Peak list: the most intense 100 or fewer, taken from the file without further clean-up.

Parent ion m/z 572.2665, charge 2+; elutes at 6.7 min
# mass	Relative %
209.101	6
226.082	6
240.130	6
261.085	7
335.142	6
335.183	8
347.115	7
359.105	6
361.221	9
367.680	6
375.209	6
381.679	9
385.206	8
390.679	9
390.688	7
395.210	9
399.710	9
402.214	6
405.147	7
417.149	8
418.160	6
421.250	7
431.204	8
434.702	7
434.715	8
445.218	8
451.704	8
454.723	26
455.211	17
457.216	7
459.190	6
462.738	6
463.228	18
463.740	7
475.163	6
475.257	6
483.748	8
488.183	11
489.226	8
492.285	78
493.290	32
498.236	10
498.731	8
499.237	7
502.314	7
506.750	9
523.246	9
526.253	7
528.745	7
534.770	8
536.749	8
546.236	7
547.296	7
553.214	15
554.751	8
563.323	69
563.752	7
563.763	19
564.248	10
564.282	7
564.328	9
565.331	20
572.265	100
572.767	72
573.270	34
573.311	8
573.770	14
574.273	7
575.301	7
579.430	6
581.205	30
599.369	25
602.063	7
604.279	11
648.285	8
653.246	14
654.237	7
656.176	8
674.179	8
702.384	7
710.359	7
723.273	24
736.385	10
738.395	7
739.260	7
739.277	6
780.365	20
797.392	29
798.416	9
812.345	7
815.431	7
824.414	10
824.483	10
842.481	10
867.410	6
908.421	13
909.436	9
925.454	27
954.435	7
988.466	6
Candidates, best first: {"SMQN[-17.0265]HAAVFR": 0.70}
Peaks accounted for: y7-NH3^2 at 390.688, y3 at 421.250, y8^2 at 463.228, y4-NH3 at 475.257, y4 at 492.285, y4 13C at 493.290, y9^2 at 528.745, a5 at 553.214, y5 at 563.323, p-NH3^2 at 563.752, p-NH3^2 13C at 564.248, p^2 at 572.265, p^2 13C at 572.767, p^2 13C2 at 573.270, p^2 13C3 at 573.770, b5 at 581.205, b7 at 723.273, y7-NH3 at 780.365, y7 at 797.392, y8-NH3 at 908.421, y8 at 925.454

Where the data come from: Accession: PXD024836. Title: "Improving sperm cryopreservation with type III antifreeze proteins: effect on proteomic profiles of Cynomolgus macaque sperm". Experimental condition: organism: Macaca fascicularis; material: sperm. Proteolysis: trypsin. Spectra were acquired on timsTOF Pro.